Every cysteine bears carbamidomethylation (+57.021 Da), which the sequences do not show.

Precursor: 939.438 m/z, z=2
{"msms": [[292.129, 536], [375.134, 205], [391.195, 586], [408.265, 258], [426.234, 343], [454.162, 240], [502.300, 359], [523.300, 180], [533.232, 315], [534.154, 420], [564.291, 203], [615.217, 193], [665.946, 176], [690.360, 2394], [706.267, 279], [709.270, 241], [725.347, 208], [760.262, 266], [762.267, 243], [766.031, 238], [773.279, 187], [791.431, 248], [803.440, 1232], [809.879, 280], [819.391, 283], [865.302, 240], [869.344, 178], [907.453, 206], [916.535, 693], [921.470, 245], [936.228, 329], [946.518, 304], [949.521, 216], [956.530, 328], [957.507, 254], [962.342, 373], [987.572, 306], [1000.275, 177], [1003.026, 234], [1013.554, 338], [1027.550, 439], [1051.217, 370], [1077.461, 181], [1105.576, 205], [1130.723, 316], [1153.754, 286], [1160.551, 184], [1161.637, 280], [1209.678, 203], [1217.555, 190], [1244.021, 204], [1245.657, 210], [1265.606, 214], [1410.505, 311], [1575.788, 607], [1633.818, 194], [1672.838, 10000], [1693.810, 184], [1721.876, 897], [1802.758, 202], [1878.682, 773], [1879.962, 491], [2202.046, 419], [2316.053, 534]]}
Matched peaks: y4 at 502.300; y6 at 690.360; y7 at 803.440; y8 at 916.535; y9 at 987.572; y11 at 1245.657; b6 at 762.267; b8 at 962.342; b5-H2O at 615.217
Peptide call: EEVCDEEALLGMDLVR
Assignment confidence: 90%
Monoisotopic mass: 1876.8547 Da; Species: Homo sapiens; Neutral mass: 1876.861 Da; Order not fixed by the main ion series: E1-D5, G11-M12, D13-R16

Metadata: The sample was obtained from Homo sapiens. The proteins were cleaved with trypsin. What were the spectra measured on? timsTOF Pro. Multiply charged fragments may be listed at their singly charged m/z, since the data were charge-deconvoluted.